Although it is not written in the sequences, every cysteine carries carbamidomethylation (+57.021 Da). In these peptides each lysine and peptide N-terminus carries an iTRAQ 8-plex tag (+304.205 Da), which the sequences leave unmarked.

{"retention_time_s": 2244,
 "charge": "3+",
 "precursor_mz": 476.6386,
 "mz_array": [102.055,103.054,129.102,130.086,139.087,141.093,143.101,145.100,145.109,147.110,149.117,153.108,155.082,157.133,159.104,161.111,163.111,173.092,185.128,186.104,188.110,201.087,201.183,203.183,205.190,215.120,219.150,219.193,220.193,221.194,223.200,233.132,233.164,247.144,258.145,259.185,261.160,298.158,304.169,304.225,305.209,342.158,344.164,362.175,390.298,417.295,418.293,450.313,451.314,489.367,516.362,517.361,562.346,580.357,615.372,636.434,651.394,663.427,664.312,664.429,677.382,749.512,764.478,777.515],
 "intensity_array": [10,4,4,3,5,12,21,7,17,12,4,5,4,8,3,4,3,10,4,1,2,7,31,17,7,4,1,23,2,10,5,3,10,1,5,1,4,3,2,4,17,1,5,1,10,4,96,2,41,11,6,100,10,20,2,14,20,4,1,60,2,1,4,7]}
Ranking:
1. LVFLAQ[Deamidated]K | high, 99%
Modifications: deamidation on Q6; Elemental formula: C54[13C]14H114N14[15N]2O16; Precursor error: -4.9 ppm; Share of listed intensity explained: 63%; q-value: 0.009; Protein: Poly(3-hydroxyalkanoate) polymerase subunit PhaE (phaE, B0JWT9); Precursor neutral mass: 1426.894 Da
Fragment assignments:
b2: 517.36
b1: 418.29
b3: 664.43
y1: 451.31
y3: 651.39
y2: 580.36
intact tag: 305.21
a3: 636.43
a2: 489.37
a1: 390.30
internal FL-CO: 233.16
internal AQ[Deamidated]-CO: 173.09
y2-H2O: 562.35
internal LA-CO: 157.13
internal AQ[Deamidated]: 201.09
b4: 777.52
internal FL: 261.16
internal LA: 185.13
y4: 764.48
internal VF-CO: 219.15
internal VF: 247.14

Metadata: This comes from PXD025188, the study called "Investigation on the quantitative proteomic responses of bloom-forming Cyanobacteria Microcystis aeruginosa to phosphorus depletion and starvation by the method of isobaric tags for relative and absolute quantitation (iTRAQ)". Species: Microcystis aeruginosa. Sample details: strain: FACHB-905; material: cells; medium: BG-11 with varied phosphorus; time: 7 days; mixed conditions: phosphorus 5.4 mg/L (2 replicates), 0.054 mg/L (3 replicates), 0 mg/L (3 replicates); fraction: SCX fraction 7. Protease used: trypsin. These are HCD spectra acquired on Q Exactive HF.